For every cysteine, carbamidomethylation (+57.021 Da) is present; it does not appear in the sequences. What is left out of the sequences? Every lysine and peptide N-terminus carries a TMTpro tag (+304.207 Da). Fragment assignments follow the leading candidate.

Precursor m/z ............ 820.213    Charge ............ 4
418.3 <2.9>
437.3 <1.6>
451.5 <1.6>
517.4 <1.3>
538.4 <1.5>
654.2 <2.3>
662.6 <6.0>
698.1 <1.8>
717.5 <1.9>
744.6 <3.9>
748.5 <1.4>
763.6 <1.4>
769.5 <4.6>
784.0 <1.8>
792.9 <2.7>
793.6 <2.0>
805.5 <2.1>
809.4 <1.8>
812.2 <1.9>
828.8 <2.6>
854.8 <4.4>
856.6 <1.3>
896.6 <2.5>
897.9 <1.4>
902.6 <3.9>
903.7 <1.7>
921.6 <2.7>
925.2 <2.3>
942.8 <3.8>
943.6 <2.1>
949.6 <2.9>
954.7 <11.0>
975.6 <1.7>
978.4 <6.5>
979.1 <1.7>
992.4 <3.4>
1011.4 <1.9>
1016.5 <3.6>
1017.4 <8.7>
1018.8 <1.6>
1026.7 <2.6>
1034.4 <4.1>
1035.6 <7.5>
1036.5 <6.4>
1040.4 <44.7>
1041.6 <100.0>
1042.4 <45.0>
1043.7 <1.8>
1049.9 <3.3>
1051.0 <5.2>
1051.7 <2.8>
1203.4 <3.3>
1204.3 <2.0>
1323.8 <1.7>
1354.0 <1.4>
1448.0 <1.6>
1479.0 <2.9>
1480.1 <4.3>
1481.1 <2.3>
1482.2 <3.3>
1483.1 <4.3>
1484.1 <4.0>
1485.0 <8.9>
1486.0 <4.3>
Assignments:
mz,ion
805.5,y5
902.6,y6
662.6,y10 2+
1203.4,y22 2+
418.3,b1
744.6,b12 2+
978.4,b17 2+
1026.7,b18 2+
1017.4,b18-H2O 2+
903.7,y6 13C
Rank 1: IVAERPGTNSTGPAPMAPPRAPGPLSK
ID confidence: firm, 99%
PTMs: only the fixed ones
Formula: C132[13C]14H243N37[15N]4O41S
Monoisotopic mass: 3276.8262 Da
Explained intensity: 11%
Protein: Transcription intermediary factor 1-beta (TRIM28, Q13263)
Protein positions: 408-434
Taxon: Homo sapiens
Neutral mass: 3276.823 Da
Residues whose order the peaks leave open: V2-R5, P6-G12, P13-A17, P19-A21, G23-K27

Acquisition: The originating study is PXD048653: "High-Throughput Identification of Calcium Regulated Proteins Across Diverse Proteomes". The sample under study is from Homo sapiens. Sample conditions: strain: HEK293T; material: cell lysate, soluble fraction after heating; treatment: thermal gradient 42-62 °C (PISA); fraction: 2. The proteins had been digested by trypsin. Fragmentation was carried out by CID, with Orbitrap Eclipse as the instrument. The fragment scans are low resolution (about ±0.5 m/z).